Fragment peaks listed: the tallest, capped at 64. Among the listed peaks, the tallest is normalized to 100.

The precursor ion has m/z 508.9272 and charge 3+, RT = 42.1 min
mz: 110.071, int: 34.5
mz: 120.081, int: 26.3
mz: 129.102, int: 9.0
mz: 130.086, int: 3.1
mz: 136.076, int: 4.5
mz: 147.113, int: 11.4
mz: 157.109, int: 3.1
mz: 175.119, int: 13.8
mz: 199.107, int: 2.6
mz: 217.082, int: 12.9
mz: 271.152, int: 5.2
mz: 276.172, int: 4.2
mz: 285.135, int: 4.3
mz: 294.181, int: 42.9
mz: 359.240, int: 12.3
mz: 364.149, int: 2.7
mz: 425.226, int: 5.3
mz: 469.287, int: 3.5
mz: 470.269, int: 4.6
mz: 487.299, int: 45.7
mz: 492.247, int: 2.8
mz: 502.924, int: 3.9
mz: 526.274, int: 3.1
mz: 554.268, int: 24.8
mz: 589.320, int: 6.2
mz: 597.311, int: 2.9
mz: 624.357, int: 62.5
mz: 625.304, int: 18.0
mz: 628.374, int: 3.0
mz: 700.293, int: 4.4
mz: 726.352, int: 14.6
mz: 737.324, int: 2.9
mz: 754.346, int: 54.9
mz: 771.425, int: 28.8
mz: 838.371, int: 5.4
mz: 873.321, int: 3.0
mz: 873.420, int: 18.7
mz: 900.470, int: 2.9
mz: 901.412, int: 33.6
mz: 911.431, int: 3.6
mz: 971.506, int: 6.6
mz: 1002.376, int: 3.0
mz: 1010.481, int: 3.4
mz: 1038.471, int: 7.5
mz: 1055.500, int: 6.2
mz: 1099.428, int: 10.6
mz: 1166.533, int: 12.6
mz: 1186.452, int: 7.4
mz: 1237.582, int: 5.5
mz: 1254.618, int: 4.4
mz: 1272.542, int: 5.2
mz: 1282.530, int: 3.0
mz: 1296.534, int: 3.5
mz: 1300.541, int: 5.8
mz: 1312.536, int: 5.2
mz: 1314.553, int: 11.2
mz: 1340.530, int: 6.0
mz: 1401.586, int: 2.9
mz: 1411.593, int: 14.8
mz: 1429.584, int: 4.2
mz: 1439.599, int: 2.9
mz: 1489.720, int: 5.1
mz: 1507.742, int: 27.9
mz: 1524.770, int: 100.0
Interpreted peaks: y1 +R at 175.119; y3 +AL at 359.240; y4 +Q at 487.299; y5 +H at 624.357; y6 +F at 771.425; y7 +E at 900.470; y8 +A at 971.506; y11 +PGE at 1254.618; b2 +RN at 271.152; b4 +PG at 425.226; b5 +E at 554.268; b6 +A at 625.304; b7 +E at 754.346; b8 +F at 901.412; b9 +H at 1038.471; b10 +Q at 1166.533; y1-H2O at 157.109; y4-H2O at 469.287; y4-NH3 at 470.269; b7-NH3 at 737.324; a5 at 526.274; a6 at 597.311; a7 at 726.352; a8 at 873.420; a9 at 1010.481; precursor-H2O+++ at 502.924; precursor at 1524.770; internal FH at 285.135; imm. H at 110.071; imm. F at 120.081
Peptide: RNPGEAEFHQALR (very strong, 99%)
Formula: C65H101N23O20 | Mass error: +0.3 ppm | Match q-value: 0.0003 | Stretches of unproven order: R1-N2, P3-G4, A11-L12

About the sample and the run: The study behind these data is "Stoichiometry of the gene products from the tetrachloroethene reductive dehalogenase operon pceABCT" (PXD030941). Enzyme: trypsin. Measurements were performed with Orbitrap Exploris 480 as the instrument.